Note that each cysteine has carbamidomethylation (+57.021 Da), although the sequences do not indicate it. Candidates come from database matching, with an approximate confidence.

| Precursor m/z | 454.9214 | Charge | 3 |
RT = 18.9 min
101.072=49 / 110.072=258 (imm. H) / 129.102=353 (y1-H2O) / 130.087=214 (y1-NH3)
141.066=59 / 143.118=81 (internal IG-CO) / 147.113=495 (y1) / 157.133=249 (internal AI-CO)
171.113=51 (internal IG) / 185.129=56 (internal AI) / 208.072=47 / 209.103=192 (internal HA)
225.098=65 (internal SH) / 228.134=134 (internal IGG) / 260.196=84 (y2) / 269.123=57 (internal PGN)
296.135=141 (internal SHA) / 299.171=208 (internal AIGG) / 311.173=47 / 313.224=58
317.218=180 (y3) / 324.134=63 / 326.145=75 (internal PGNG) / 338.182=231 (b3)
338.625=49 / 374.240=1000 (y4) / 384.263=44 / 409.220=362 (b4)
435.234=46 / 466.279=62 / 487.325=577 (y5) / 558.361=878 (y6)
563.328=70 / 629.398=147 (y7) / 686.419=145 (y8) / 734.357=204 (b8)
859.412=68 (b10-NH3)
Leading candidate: LSHAPGNGAAIGGLK
Assignment confidence: 0.99
Theoretical neutral mass: 1361.7415 Da | Explained intensity: 92% | Neutral mass: 1361.742 Da

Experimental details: The sample analysed here came from Microbacterium sp. Sample details: strain: HG3. Proteins were cut into peptides with trypsin. The instrument in this experiment was Q Exactive HF.